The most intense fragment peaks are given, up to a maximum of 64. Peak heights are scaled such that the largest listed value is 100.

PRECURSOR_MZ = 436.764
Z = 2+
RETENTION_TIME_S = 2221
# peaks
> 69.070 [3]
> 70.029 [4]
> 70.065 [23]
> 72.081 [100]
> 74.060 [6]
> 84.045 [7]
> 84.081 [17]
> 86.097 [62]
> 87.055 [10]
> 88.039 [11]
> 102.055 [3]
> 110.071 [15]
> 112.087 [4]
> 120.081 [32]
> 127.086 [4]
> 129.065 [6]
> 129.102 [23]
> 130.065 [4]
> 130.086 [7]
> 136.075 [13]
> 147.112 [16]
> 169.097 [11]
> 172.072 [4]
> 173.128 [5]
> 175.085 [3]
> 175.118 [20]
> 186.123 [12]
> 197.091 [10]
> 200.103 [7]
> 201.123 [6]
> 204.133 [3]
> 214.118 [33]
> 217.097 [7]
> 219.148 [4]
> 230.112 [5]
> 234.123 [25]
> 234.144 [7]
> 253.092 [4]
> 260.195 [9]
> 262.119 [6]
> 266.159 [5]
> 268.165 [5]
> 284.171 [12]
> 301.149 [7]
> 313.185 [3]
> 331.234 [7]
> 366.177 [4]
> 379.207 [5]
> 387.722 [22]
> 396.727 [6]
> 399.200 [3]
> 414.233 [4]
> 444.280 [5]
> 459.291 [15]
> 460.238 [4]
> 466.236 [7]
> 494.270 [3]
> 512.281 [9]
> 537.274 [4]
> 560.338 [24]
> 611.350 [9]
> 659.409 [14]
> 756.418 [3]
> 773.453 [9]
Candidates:
1. VNVTGAALK - confident, 99%
Mods: none | Matched intensity: 57% | Backbone bonds with an ion: 7 of 8 | Organism: Mytilus edulis | Observed mass: 871.513 Da
Fragment assignments: imm(V) = 72.081; imm(T) = 74.060; imm(K-NH3) = 84.081; imm(L/I) = 86.097; imm(N) = 87.055; GA internal = 129.065; y1-H2O = 129.102; y1-NH3 = 130.086; y1 = 147.112; VT-CO internal = 173.128; a2 = 186.123; b2-NH3 = 197.091; GAA internal = 200.103; VT internal = 201.123; b2 = 214.118; TGA internal = 230.112; y2 = 260.195; TGAA internal = 301.149; b3 = 313.185; y3 = 331.234; b4 = 414.233; y5 = 459.291; y6 = 560.338; y7 = 659.409; y8-NH3 = 756.418; y8 = 773.453

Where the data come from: Derived from Mytilus edulis. The sample: material: digestive gland mitochondria; extract: phosphoprotein enrichment; treatment: hypoxia-reoxygenation (10 min anoxia, 15 min reoxygenation). The protease used was trypsin. The data come from Q Exactive.